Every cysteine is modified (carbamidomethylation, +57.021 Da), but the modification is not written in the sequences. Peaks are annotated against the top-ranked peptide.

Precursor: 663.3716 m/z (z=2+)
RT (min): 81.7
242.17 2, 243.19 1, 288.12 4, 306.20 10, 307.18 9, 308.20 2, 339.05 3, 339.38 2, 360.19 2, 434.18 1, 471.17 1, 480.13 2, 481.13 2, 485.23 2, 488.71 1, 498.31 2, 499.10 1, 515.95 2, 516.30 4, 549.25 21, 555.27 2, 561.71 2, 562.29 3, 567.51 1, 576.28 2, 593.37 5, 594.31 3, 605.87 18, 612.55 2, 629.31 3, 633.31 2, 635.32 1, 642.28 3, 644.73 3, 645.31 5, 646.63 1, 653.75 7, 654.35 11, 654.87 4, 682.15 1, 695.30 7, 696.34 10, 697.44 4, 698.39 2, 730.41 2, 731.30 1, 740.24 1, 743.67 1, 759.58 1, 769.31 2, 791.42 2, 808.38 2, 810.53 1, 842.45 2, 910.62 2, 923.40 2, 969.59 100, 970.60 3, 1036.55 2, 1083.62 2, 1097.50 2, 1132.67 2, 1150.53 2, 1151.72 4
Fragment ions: 516.30 -> y4, 629.31 -> y5, 969.59 -> y8, 485.23 -> y8(2+), 549.25 -> y9(2+), 605.87 -> y10(2+), 923.40 -> b8, 1151.72 -> b10, 306.20 -> y5-18(2+), 339.05 -> b3-18, 654.35 -> p-18(2+), 970.60 -> y8 M+1
Proposed peptides: {"DLKPENLLLDR": 0.99}
Calculated monoisotopic mass: 1324.7351 Da | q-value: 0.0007 | From protein: cAMP-dependent protein kinase (AB1Y20_013958, A0AB34IF42) | Protein's organism: Prymnesium parvum | Residues whose order the peaks leave open: P4-N6, L9-D10

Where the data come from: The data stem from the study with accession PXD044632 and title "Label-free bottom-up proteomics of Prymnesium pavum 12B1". The sample under study is from Prymnesium parvum. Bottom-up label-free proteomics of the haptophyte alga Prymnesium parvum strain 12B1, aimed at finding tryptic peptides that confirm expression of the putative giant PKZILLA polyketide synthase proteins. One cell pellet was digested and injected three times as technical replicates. Sample conditions: strain: 12B1; material: lyophilized cell pellet; extract: tryptic peptides (urea/SDS lysate). Cleaved with trypsin. Instrument and fragmentation method: Orbitrap Fusion, CID. The fragment scans are low resolution (about ±0.5 m/z).